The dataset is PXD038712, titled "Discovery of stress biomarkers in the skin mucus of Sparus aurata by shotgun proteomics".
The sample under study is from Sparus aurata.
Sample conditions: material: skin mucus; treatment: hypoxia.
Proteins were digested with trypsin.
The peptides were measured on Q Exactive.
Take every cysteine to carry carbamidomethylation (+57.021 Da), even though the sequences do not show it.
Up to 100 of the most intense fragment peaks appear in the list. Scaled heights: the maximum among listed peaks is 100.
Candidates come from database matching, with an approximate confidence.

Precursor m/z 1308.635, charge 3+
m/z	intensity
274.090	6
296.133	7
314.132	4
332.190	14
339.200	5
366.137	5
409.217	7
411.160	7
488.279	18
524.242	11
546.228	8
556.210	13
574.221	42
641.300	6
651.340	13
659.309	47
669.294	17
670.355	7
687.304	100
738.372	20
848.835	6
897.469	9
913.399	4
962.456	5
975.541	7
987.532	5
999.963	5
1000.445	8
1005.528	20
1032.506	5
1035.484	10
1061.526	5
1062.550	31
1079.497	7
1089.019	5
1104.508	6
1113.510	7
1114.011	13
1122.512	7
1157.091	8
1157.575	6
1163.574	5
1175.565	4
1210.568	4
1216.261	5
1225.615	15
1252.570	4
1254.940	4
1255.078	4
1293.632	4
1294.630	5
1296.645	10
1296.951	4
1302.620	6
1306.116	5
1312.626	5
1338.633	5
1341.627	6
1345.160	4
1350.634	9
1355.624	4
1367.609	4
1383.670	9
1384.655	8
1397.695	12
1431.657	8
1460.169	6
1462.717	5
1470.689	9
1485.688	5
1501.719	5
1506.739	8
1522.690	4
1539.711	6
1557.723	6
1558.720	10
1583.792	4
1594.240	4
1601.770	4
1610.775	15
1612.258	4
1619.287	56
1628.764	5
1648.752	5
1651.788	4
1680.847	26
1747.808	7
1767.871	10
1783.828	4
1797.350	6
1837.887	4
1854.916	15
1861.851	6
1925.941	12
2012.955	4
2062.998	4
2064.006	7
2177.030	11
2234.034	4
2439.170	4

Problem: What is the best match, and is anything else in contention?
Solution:
1. YN[Deamidated]GTHIPESPLQFYVNHASSPSVTAYGPGLSYGVANK | 0.95

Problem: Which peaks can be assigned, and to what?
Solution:
296.133  int(GTH)
314.132  int(PES)
332.190  y(3)
339.200  int(PLQ)
409.217  int(GTHI)
411.160  int(N[Deamidated]GTH)
488.279  y(5)
546.228  a(5)
556.210  b(5)-18
574.221  b(5)
651.340  y(6)
659.309  a(6)
669.294  b(6)-18
687.304  b(6)
738.372  y(7)
913.399  b(8)
999.963  b(17)^2
1005.528  y(10)
1035.484  b(18)^2
1062.550  y(11)
1089.019  y(22)^2
1113.510  b(20)-18^2
1114.011  b(20)-17^2
1122.512  b(20)^2
1210.568  b(11)
1225.615  y(12)
1255.078  b(23)-18^2
1293.632  y(25)^2
1296.645  y(13)
1302.620  prec-18^3
1338.633  b(12)
1341.627  b(25)-17^2
1397.695  y(14)
1431.657  b(26)^2
1460.169  b(27)^2
1462.717  y(28)^2
1485.688  b(13)
1583.792  y(16)
1610.775  y(31)-17^2
1619.287  y(31)^2
1628.764  b(31)-17^2
1648.752  b(14)
1680.847  y(17)
1747.808  b(15)
1767.871  y(18)
1837.887  y(19)-17
1854.916  y(19)
1861.851  b(16)
1925.941  y(20)
2062.998  y(21)
2064.006  y(21) 13C
2177.030  y(22)
2439.170  y(24)

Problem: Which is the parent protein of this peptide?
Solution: Filamin B (FLNB, A0A671XTP3), residues 1787 to 1823.